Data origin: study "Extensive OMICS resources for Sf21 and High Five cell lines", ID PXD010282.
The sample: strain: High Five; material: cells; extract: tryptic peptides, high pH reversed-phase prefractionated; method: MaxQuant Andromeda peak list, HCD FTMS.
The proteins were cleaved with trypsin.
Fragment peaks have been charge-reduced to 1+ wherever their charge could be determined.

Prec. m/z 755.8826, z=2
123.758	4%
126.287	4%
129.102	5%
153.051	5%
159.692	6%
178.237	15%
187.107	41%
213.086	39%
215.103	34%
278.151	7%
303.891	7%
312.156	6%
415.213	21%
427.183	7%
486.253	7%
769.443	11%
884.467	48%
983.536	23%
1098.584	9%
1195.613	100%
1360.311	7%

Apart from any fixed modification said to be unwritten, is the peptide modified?
Yes. To be listed: deamidation on N7.

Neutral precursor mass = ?
By the relation M = (m/z − 1.00728) × 2, M is 1509.751 Da.

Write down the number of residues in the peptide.
A total of 14 residues.

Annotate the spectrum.
y2 +MK 278.15, y3 +H 415.21, y4 +A 486.25, y7 +AVL 769.44, y8 +N[Deamidated] 884.47, y9 +V 983.54, y11 +PD 1195.61, b2 +DV 215.10, y1-H2O 129.10, a2 187.11, int PD 213.09, int PDV 312.16, int PDVN[Deamidated] 427.18

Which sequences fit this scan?
DVTPDVN[Deamidated]AVLAHMK - confident, 98%

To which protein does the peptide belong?
Glucose-6-phosphate isomerase (SFRICE_020782, A0A2H1W7Y5, Spodoptera frugiperda), residues 149 to 162 (not unique: other genes encoding it, 3).